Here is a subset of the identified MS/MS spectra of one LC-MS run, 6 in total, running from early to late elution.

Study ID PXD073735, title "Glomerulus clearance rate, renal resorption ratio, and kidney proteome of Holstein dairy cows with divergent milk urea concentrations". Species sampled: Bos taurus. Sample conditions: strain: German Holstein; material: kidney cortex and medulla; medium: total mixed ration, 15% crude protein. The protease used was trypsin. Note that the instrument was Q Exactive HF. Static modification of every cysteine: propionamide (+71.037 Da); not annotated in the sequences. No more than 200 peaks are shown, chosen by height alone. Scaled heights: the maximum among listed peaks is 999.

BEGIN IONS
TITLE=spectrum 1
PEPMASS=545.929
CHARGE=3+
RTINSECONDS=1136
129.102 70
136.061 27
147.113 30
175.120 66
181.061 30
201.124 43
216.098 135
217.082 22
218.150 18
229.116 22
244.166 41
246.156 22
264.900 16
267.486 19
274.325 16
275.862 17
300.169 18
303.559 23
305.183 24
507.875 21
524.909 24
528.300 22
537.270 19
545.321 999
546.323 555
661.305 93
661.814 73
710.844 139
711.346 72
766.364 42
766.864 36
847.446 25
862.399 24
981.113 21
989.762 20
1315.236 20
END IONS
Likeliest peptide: SQVSEEEGKEVESAK
ID confidence: 0.90
Molecular formula: C66H110N18O30
Explained intensity: 26%
Taxon: Bos taurus
Identified fragments: [(129.102, "y1-H2O"), (147.113, "y1"), (201.124, "y2-NH3"), (216.098, "b2"), (217.082, "SE internal"), (218.150, "y2"), (305.183, "y3"), (661.305, "y12++"), (710.844, "y13++"), (711.346, "y13++ 13C"), (766.364, "y14-NH3++"), (766.864, "y14-NH3++ 13C"), (847.446, "y8")]

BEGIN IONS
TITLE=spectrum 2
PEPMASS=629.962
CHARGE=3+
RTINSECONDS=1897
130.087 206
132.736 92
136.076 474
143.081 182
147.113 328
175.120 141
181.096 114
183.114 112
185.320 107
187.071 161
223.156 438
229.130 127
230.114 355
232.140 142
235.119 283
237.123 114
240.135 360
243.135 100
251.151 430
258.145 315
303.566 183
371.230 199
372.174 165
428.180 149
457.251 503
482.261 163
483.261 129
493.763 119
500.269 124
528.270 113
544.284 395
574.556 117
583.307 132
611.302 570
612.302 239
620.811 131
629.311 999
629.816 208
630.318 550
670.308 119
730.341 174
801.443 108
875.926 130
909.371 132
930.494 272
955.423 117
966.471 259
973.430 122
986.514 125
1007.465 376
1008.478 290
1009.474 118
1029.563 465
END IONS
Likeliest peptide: AADSTIQVEENGESPQGR
ID confidence: 0.90
Molecular formula: C75H122N24O33
Explained intensity: 20%
Taxon: Bos taurus
Identified fragments: [(143.081, "b2"), (175.120, "y1"), (229.130, "y4++"), (230.114, "a3"), (232.140, "y2"), (428.180, "b5-H2O"), (457.251, "y4"), (544.284, "y5"), (670.308, "b7-NH3"), (730.341, "y7"), (955.423, "y9-H2O"), (973.430, "y9")]

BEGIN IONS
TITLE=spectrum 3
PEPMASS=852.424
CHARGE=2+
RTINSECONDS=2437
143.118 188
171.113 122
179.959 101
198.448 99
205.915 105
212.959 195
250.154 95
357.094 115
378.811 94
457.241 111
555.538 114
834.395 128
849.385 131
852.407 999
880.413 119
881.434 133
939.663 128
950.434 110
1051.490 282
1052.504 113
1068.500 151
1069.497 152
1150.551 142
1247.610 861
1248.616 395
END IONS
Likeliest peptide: GIGQTPVTTTEDSEIR
ID confidence: 0.90
Molecular formula: C70H118N20O29
Explained intensity: 51%
Taxon: Bos taurus
Identified fragments: [(143.118, "a2"), (171.113, "b2"), (457.241, "b5"), (849.385, "y7"), (950.434, "y8"), (1051.490, "y9"), (1068.500, "b11-NH3"), (1069.497, "b11-NH3 13C"), (1150.551, "y10"), (1247.610, "y11"), (1248.616, "y11 13C")]

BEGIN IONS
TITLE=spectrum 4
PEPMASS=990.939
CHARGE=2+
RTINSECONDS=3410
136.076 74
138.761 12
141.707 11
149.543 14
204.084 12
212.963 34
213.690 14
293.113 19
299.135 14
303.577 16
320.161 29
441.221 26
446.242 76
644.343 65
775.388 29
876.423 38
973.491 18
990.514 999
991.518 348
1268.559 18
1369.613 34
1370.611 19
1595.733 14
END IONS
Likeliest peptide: VGYYETDNYTMPTPAMK
ID confidence: 0.90
Molecular formula: C88H129N19O29S2
Explained intensity: 21%
Taxon: Bos taurus
Identified fragments: [(136.076, "Y immonium"), (293.113, "YE internal"), (320.161, "b3"), (446.242, "y4"), (644.343, "y6"), (775.388, "y7"), (876.423, "y8"), (1268.559, "y11"), (1369.613, "y12"), (1370.611, "y12 13C")]

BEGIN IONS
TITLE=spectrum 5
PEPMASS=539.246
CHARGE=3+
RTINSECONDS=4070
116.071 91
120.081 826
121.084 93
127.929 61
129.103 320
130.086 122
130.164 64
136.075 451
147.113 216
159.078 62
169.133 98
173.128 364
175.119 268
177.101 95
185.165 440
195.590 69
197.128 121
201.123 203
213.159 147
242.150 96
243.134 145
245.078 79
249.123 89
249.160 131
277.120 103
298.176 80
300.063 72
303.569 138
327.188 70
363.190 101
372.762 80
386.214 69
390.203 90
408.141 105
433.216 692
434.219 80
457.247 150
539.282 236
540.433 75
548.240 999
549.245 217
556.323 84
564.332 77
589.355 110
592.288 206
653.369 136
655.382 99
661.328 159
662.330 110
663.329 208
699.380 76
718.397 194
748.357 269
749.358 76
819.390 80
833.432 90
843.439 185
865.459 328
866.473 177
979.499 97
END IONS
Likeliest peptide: EDYIEFASLDGSNR
ID confidence: 0.99
Molecular formula: C69H102N18O27
Explained intensity: 43%
Taxon: Bos taurus
Identified fragments: [(120.081, "F immonium"), (121.084, "F immonium 13C"), (136.075, "Y immonium"), (175.119, "y1"), (245.078, "b2"), (390.203, "IEF internal"), (408.141, "b3"), (433.216, "y4"), (434.219, "y4 13C"), (548.240, "y5"), (549.245, "y5 13C"), (661.328, "y6"), (662.330, "y6 13C"), (748.357, "y7"), (749.358, "y7 13C"), (819.390, "y8")]

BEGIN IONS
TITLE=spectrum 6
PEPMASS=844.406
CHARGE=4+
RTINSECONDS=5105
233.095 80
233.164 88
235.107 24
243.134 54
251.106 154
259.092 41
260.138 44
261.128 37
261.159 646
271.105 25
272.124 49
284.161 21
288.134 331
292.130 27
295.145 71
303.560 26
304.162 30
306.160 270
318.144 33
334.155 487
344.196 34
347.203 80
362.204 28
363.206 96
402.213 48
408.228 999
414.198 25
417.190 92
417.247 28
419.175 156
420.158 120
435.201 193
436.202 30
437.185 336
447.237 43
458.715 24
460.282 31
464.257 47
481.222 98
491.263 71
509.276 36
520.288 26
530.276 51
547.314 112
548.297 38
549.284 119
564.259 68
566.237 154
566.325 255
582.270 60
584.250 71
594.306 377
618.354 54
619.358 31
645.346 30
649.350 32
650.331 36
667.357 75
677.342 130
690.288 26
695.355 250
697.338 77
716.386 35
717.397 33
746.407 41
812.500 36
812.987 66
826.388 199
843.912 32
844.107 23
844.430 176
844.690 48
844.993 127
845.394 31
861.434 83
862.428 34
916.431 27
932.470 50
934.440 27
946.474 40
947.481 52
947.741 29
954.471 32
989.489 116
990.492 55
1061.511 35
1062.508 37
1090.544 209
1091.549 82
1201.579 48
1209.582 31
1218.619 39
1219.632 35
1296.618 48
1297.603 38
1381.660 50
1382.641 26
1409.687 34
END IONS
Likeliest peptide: LETTWMTAVSLSEMAAEAAYQTGADQASITAR
ID confidence: 0.90
Molecular formula: C143H228N38O52S2
Explained intensity: 13%
Identified fragments: [(243.134, "b2"), (347.203, "y3"), (460.282, "y4"), (547.314, "y5"), (618.354, "y6"), (619.358, "y6 13C"), (746.407, "y7"), (861.434, "y8"), (916.431, "b8-H2O"), (932.470, "y9"), (934.440, "b8"), (989.489, "y10"), (990.492, "y10 13C"), (1090.544, "y11"), (1091.549, "y11 13C"), (1201.579, "y12-NH3"), (1218.619, "y12"), (1219.632, "y12 13C"), (1381.660, "y13")]